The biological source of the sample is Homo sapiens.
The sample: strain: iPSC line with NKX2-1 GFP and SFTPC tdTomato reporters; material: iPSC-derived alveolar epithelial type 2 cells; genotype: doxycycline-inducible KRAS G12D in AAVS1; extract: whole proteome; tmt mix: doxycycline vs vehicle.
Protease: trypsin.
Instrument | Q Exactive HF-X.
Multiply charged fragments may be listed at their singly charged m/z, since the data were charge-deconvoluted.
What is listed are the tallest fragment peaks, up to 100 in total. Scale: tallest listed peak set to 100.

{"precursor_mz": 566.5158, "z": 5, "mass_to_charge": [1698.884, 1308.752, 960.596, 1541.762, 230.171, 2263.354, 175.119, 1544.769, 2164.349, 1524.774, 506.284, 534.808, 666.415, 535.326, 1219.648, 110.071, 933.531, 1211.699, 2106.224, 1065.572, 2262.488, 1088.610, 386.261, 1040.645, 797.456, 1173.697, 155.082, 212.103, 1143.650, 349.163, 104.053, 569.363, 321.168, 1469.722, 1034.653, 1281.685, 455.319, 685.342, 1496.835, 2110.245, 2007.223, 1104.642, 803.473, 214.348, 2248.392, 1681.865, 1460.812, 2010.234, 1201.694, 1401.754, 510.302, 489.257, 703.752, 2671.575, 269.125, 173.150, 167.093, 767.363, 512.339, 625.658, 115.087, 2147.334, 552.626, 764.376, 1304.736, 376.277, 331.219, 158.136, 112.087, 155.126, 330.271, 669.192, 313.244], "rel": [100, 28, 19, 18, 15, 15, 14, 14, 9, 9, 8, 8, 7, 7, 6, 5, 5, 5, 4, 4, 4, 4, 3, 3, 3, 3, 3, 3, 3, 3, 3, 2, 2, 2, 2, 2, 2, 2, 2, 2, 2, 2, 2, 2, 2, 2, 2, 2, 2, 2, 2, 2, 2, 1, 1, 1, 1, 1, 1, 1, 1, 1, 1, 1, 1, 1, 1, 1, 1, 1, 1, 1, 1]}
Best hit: MPGGPK[TMT6plex]PGGGPGLSTPGGHPK[TMT6plex]PPHR [0.90]
Molecular formula: C120[13C]8H204N36[15N]2O32S
Calculated mass: 2827.5434 Da
Precursor error: -0.3 ppm
Intensity explained: 34%
From protein: Splicing factor, proline- and glutamine-rich (SFPQ, P23246)
Taxon: Homo sapiens
Precursor neutral mass: 2827.543 Da
Annotation: 1308.752 -> y10 | 960.596 -> y6 | 230.171 -> cleaved tag | 175.119 -> y1 | 506.284 -> y4 | 666.415 -> internal PGGPK[TMT6plex] | 1219.648 -> b12 | 110.071 -> imm(H) | 1211.699 -> y9 | 1065.572 -> b10 | 797.456 -> b6 | 212.103 -> internal PGG | 349.163 -> internal PGGH | 104.053 -> imm(M) | 569.363 -> internal GGPK[TMT6plex] | 1496.835 -> y12 | 803.473 -> internal PGGHPK[TMT6plex] | 1401.754 -> b14-H2O | 489.257 -> y4-NH3 | 269.125 -> internal PGGG | 512.339 -> internal GPK[TMT6plex] | 112.087 -> imm(R-NH3)